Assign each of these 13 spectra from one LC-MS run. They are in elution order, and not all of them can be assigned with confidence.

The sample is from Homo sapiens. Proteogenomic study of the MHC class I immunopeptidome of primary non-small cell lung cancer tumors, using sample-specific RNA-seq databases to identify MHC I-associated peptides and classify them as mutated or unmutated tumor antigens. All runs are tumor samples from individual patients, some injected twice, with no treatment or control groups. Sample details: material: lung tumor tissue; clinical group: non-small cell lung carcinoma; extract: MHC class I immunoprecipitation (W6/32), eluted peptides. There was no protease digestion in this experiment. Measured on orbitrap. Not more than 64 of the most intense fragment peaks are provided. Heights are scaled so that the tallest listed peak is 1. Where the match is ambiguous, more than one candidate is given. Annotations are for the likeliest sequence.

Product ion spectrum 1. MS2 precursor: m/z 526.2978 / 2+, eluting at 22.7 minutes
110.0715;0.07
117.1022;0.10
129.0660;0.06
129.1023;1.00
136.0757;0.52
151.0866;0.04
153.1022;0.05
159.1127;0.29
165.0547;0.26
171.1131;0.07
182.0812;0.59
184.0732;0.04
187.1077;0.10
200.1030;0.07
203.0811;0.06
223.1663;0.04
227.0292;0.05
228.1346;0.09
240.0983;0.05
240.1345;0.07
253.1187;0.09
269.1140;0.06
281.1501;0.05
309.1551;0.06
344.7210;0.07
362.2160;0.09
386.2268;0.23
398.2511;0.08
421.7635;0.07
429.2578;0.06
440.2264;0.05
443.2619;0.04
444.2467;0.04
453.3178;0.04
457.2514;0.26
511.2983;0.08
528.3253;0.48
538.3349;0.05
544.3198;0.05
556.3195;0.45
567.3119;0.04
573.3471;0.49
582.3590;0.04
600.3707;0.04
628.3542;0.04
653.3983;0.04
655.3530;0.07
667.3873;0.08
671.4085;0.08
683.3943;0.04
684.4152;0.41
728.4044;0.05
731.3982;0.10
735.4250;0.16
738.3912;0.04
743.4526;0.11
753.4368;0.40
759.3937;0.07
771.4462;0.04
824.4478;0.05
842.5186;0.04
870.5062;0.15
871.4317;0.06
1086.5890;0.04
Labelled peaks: 182.0812 (y(1) +Y), 281.1501 (y(2) +V), 457.2514 (b(4)), 556.3195 (b(5) +V), 684.4152 (b(6) +K), 771.4462 (b(7) +S), 386.2268 (b(7)++), 440.2264 (b(4)-NH3), 667.3873 (b(6)-NH3), 753.4368 (b(7)-H2O), 429.2578 (a(4)), 528.3253 (a(5)), 743.4526 (a(7)), 136.0757 (Y immonium)
Leading candidate: RVSNVKSVY
Confidence in the match: 0.95
Next best: none in contention
Monoisotopic mass: 1050.5822 Da | Share of listed intensity explained: 43% | Backbone bonds with an ion: 5 of 8 | Protein match: DNA replication licensing factor MCM4 (MCM4, P33991) | Observed mass: 1050.581 Da | Order taken from the database: R1-N4

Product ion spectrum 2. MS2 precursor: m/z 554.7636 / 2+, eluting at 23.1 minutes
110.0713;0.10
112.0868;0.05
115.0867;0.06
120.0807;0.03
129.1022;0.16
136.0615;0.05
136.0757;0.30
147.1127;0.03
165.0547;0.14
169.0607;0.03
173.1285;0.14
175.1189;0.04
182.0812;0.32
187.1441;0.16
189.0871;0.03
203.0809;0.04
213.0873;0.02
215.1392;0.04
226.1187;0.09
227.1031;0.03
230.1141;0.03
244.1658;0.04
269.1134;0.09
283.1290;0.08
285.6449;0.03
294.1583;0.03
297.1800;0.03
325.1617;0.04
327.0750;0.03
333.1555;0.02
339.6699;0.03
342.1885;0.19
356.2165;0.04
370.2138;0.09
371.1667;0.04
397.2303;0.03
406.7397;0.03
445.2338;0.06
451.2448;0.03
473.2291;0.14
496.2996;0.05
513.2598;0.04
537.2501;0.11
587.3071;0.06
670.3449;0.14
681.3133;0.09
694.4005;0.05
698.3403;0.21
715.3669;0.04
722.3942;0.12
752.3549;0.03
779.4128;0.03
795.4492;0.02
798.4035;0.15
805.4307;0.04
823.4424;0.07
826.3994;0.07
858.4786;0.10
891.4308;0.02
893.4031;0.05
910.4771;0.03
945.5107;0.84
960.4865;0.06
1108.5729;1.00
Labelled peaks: 182.0812 (y(1) +Y), 283.1290 (y(2) +T), 342.1885 (b(3) +GQR), 473.2291 (b(4) +M), 285.6449 (b(5)++ +P), 698.3403 (b(6) +Q), 826.3994 (b(7) +Q), 169.0607 (b(2)-NH3), 325.1617 (b(3)-NH3), 681.3133 (b(6)-NH3), 445.2338 (a(4)), 670.3449 (a(6)), 798.4035 (a(7)), 513.2598 (int(QRMP)), 112.0868 (R-NH3 immonium), 136.0757 (Y immonium)
Leading candidate: GQRMPQQTY
Confidence in the match: 0.95
Next best: none in contention
Monoisotopic mass: 1107.5131 Da | Share of listed intensity explained: 30% | Backbone bonds with an ion: 6 of 8 | Protein match: Zinc finger MIZ domain-containing protein 1 (ZMIZ1, Q9ULJ6) | Observed mass: 1107.513 Da | Order taken from the database: G1-R3

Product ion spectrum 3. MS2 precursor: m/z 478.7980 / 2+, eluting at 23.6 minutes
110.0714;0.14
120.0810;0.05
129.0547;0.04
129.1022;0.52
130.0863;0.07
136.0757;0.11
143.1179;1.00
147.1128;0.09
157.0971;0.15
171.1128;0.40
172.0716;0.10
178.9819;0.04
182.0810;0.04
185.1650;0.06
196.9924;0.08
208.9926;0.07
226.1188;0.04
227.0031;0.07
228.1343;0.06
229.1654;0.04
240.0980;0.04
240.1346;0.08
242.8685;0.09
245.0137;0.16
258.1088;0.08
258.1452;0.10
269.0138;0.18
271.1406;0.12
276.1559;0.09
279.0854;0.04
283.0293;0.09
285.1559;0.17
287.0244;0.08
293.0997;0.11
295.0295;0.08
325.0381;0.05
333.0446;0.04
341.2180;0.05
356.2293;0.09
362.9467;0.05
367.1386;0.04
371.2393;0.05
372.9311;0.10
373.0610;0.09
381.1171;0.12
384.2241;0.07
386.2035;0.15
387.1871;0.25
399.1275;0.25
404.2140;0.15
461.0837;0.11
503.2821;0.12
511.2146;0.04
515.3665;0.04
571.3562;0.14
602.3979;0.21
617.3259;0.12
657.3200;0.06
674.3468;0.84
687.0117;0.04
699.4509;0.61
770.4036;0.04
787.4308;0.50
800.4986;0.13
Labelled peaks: 147.1128 (y(1) +K), 515.3665 (y(4) +VIR), 602.3979 (y(5) +S), 699.4509 (y(6) +P), 800.4986 (y(7) +T), 157.0971 (b(2) +GV), 258.1452 (b(3) +T), 130.0863 (y(1)-NH3), 240.1346 (b(3)-H2O), 129.1022 (a(2))
Leading candidate: GVTPSVIRK
Confidence in the match: 0.95
Next best: none in contention
Monoisotopic mass: 955.5815 Da | Share of listed intensity explained: 22% | Backbone bonds with an ion: 5 of 8 | Protein match: Tripeptidyl-peptidase 1 (TPP1, O14773) | Observed mass: 955.581 Da | Order taken from the database: G1-V2, V6-R8
Likely also present: AVIGNVQEK, charge 2, m/z 479.27; its peaks: 171.1128 (b(2)), 276.1559 (y(2)), 341.2180 (b(4)), 404.2140 (y(3)), 503.2821 (y(4)), 617.3259 (y(5)), 674.3468 (y(6)), 787.4308 (y(7))

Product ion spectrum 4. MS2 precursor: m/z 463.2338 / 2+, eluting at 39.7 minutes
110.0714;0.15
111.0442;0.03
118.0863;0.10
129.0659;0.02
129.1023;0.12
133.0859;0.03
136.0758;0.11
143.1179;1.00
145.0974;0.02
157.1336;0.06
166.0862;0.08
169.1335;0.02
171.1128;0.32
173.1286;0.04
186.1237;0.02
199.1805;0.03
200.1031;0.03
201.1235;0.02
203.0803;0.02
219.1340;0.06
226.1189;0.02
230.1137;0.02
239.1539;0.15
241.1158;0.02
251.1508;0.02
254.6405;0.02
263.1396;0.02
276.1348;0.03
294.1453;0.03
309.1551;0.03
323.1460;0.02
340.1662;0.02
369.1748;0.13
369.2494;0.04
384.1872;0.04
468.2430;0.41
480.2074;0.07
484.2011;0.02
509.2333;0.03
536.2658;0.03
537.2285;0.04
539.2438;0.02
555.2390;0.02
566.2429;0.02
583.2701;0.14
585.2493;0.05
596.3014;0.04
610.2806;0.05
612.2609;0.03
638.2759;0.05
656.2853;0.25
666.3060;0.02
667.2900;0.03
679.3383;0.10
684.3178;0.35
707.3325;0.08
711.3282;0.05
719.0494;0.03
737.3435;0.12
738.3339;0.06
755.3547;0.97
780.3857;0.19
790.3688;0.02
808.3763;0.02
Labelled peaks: none
Leading candidate: unassigned
Observed mass: 924.453 Da

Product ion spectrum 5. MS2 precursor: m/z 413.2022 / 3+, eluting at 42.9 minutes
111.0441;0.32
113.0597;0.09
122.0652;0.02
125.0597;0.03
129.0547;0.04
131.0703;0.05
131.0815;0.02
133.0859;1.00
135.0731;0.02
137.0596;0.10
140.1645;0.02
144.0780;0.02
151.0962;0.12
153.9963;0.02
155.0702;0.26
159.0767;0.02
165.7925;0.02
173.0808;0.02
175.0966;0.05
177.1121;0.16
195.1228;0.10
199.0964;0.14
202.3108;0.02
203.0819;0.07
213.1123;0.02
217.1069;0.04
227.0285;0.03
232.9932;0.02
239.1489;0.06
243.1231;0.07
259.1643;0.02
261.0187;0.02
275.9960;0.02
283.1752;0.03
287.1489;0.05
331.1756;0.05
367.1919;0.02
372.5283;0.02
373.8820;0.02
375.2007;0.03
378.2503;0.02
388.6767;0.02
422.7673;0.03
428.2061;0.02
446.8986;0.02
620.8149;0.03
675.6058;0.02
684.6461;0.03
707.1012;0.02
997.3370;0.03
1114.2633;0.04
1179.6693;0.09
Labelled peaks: none
Leading candidate: unknown
Observed mass: 1236.585 Da

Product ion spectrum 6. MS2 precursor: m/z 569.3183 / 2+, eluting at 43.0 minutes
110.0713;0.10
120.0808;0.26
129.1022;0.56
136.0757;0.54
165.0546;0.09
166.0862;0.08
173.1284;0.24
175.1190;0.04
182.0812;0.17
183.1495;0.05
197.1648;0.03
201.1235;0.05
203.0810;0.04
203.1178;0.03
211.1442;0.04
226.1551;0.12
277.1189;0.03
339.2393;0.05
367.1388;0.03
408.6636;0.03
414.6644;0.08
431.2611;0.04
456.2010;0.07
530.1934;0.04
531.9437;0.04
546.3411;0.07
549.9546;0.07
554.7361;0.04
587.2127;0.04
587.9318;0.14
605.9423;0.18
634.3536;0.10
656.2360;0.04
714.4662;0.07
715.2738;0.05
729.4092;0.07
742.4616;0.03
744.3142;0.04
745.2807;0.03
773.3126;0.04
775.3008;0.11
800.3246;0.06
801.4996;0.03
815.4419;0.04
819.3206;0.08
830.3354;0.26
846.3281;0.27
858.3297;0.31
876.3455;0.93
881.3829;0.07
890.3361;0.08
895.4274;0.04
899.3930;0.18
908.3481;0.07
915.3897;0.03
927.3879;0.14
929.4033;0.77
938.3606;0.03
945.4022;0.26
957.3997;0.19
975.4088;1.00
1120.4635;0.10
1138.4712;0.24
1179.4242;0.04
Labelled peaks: none
Leading candidate: no peptide assigned
Observed mass: 1136.622 Da

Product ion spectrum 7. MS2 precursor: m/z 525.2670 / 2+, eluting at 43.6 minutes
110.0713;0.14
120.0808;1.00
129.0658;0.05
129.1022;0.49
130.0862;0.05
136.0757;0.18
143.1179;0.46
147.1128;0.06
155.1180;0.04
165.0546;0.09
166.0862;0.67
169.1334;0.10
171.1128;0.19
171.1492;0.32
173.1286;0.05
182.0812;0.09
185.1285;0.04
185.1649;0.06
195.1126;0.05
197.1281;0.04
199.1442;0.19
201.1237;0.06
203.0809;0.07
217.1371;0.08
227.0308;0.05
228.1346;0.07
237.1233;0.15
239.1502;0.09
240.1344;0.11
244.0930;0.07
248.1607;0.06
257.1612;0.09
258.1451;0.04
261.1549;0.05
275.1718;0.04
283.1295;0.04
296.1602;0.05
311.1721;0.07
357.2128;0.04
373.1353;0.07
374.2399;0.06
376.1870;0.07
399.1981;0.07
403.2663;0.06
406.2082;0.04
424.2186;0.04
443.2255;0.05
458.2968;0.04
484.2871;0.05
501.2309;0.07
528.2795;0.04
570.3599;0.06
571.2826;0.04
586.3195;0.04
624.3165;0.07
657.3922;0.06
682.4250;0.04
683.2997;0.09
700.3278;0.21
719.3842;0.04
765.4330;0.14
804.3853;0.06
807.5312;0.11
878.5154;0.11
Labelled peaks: 166.0862 (y(1) +F), 237.1233 (y(2) +A), 443.2255 (b(4)), 571.2826 (b(5) +Q), 700.3278 (b(6) +E), 311.1721 (b(3)-NH3), 683.2997 (b(6)-NH3), 373.1353 (int(DQE)), 501.2309 (int(KDQE)), 120.0808 (F immonium)
Leading candidate: AQKDQEIAF
Confidence in the match: 0.85
Next best: something unlisted (0.15)
Monoisotopic mass: 1048.5189 Da | Share of listed intensity explained: 33% | Backbone bonds with an ion: 5 of 8 | Protein match: E3 ubiquitin-protein ligase TRAF7 (TRAF7, Q6Q0C0) | Observed mass: 1048.519 Da | Order taken from the database: A1-D4

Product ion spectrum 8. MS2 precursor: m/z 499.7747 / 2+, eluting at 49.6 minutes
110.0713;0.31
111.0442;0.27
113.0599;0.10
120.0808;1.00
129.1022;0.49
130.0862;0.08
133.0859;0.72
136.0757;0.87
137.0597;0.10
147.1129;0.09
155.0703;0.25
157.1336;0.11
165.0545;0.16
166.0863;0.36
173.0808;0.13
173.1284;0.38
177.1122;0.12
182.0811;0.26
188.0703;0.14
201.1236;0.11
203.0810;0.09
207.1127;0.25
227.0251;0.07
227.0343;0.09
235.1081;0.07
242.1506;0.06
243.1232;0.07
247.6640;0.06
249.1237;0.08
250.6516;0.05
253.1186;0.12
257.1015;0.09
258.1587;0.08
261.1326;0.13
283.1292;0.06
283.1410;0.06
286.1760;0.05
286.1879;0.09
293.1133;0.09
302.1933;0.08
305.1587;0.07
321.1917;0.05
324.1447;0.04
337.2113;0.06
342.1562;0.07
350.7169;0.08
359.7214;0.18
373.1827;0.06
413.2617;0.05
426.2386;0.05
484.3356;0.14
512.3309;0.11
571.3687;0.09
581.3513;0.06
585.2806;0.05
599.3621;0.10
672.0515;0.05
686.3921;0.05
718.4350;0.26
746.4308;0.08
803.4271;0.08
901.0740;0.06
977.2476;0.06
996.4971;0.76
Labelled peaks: 166.0863 (y(1) +F), 253.1186 (y(2) +S), 413.2617 (b(3) +RQK), 512.3309 (b(4) +V), 599.3621 (b(5) +S), 746.4308 (b(6) +F), 235.1081 (y(2)-H2O), 247.6640 (b(4)-H2O++), 581.3513 (b(5)-H2O), 484.3356 (a(4)), 571.3687 (a(5)), 718.4350 (a(6)), 120.0808 (F immonium)
Leading candidate: RQKVSFSF
Confidence in the match: 0.85
Next best: something unlisted (0.15)
Monoisotopic mass: 997.5345 Da | Share of listed intensity explained: 24% | Backbone bonds with an ion: 5 of 7 | Protein match: Histone-lysine N-methyltransferase SETD2 (SETD2, Q9BYW2) | Observed mass: 997.535 Da | Order taken from the database: R1-K3

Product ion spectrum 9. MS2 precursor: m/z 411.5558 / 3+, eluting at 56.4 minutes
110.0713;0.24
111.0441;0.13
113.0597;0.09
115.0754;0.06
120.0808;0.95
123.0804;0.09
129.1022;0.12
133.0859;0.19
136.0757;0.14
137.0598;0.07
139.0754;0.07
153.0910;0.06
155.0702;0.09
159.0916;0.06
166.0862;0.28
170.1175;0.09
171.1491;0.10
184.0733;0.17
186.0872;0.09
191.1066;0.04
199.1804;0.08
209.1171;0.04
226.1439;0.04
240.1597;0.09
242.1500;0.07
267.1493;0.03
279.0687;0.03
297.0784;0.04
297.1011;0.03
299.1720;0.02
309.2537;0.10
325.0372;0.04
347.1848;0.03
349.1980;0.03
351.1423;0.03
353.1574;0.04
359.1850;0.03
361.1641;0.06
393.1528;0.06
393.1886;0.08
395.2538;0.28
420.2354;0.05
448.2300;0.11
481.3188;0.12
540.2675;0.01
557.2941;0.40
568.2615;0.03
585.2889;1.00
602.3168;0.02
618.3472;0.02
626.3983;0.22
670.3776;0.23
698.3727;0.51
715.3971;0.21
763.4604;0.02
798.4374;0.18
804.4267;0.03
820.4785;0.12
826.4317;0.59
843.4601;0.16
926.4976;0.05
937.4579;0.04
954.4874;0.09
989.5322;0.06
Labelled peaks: 166.0862 (y(1) +F), 448.2300 (b(3) +RQY), 585.2889 (b(4) +H), 698.3727 (b(5) +L), 826.4317 (b(6) +Q), 954.4874 (b(7) +Q), 568.2615 (b(4)-NH3), 937.4579 (b(7)-NH3), 420.2354 (a(3)), 557.2941 (a(4)), 670.3776 (a(5)), 798.4374 (a(6)), 926.4976 (a(7)), 242.1500 (int(LQ)), 110.0713 (H immonium), 120.0808 (F immonium), 136.0757 (Y immonium)
Leading candidate: RQYHLQQLF
Confidence in the match: 0.95
Next best: none in contention
Monoisotopic mass: 1231.6462 Da | Share of listed intensity explained: 57% | Backbone bonds with an ion: 6 of 8 | Protein match: Zinc transporter ZIP6 (SLC39A6, Q13433) | Observed mass: 1231.646 Da | Order taken from the database: R1-Y3

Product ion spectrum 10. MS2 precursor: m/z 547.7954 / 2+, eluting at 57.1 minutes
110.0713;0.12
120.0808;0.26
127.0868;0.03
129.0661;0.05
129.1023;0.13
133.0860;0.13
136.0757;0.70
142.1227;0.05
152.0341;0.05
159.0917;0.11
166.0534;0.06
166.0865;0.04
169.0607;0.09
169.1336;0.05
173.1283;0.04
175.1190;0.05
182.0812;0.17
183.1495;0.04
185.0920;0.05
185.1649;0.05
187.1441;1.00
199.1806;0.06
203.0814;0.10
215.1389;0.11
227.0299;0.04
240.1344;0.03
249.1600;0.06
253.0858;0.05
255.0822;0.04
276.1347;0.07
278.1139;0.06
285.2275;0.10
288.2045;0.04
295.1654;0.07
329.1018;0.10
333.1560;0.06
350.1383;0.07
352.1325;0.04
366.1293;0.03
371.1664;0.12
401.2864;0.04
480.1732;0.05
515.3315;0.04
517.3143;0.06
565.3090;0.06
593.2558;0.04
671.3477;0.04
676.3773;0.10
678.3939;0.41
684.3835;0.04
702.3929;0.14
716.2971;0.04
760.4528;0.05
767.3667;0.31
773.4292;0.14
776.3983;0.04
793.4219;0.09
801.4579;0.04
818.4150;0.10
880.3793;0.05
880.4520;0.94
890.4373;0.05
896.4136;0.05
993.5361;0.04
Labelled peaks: 295.1654 (y(2) +YL), 565.3090 (y(4) +NR), 793.4219 (y(6) +EV), 880.4520 (y(7) +S), 993.5361 (y(8) +L), 215.1389 (b(2) +TL), 776.3983 (y(6)-NH3), 187.1441 (a(2)), 136.0757 (Y immonium)
Leading candidate: TLSEVNRYL
Confidence in the match: 0.85
Next best: something unlisted (0.15)
Monoisotopic mass: 1093.5768 Da | Share of listed intensity explained: 41% | Backbone bonds with an ion: 5 of 8 | Protein match: Epithelial cell-transforming sequence 2 oncogene-like (ECT2L, Q008S8) | Observed mass: 1093.576 Da | Order taken from the database: E4-V5, N6-R7, Y8-L9

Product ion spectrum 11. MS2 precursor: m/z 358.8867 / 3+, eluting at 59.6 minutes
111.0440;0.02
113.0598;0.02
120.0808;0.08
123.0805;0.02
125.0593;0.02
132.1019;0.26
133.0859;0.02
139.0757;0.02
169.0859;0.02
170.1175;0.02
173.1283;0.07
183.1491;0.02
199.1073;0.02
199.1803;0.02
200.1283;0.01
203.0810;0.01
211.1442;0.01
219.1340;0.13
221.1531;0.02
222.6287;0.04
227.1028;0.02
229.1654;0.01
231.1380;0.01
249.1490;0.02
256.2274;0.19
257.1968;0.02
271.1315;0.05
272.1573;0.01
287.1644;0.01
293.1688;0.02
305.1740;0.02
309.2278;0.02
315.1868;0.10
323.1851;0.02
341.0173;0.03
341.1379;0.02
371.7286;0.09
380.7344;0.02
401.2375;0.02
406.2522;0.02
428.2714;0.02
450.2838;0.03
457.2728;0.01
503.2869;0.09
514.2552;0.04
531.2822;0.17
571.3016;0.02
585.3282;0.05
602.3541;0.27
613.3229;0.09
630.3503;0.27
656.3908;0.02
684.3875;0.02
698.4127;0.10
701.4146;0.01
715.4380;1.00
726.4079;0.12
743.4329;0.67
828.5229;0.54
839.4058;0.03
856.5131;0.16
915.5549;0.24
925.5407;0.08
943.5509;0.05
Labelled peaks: 132.1019 (y(1) +L), 219.1340 (y(2) +S), 222.6287 (b(3)++ +RMR), 531.2822 (b(4) +S), 630.3503 (b(5) +V), 743.4329 (b(6) +L), 856.5131 (b(7) +I), 943.5509 (b(8) +S), 514.2552 (b(4)-NH3), 613.3229 (b(5)-NH3), 726.4079 (b(6)-NH3), 925.5407 (b(8)-H2O), 503.2869 (a(4)), 602.3541 (a(5)), 715.4380 (a(6)), 828.5229 (a(7)), 915.5549 (a(8))
Leading candidate: RMRSVLISL
Confidence in the match: 0.98
Next best: none in contention
Monoisotopic mass: 1073.6379 Da | Share of listed intensity explained: 74% | Backbone bonds with an ion: 6 of 8 | Protein match: Clathrin light chain A (CLTA, P09496) | Observed mass: 1073.638 Da | Order taken from the database: R1-R3

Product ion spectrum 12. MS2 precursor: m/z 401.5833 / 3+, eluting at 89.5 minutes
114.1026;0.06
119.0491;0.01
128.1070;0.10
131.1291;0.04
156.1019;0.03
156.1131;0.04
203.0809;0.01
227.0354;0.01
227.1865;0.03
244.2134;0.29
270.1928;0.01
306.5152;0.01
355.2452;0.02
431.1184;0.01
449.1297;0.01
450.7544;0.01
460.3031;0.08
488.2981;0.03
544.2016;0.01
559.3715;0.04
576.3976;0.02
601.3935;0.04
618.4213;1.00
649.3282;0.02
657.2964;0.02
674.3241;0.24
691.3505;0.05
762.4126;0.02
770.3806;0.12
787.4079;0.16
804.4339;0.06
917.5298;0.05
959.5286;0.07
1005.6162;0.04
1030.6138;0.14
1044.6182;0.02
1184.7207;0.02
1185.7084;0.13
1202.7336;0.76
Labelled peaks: none
Leading candidate: not identified
Observed mass: 1201.728 Da

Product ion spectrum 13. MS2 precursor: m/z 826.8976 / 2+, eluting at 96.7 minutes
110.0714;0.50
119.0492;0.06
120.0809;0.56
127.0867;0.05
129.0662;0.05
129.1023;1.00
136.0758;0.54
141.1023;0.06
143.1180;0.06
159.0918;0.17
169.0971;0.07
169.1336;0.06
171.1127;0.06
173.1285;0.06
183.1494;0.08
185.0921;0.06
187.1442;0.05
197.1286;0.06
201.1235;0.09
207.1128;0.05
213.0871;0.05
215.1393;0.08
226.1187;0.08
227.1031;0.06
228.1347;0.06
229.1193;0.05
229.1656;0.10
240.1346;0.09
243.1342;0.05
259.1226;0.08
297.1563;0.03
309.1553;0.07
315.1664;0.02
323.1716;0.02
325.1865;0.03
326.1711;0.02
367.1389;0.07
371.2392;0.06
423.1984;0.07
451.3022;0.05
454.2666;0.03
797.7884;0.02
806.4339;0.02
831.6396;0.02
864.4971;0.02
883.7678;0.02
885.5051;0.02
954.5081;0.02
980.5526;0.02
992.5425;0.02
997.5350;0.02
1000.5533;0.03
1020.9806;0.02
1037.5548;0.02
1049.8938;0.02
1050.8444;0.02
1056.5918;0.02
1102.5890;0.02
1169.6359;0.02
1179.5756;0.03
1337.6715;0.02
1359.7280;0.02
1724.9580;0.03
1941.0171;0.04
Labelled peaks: none
Leading candidate: no confident match
Observed mass: 1651.781 Da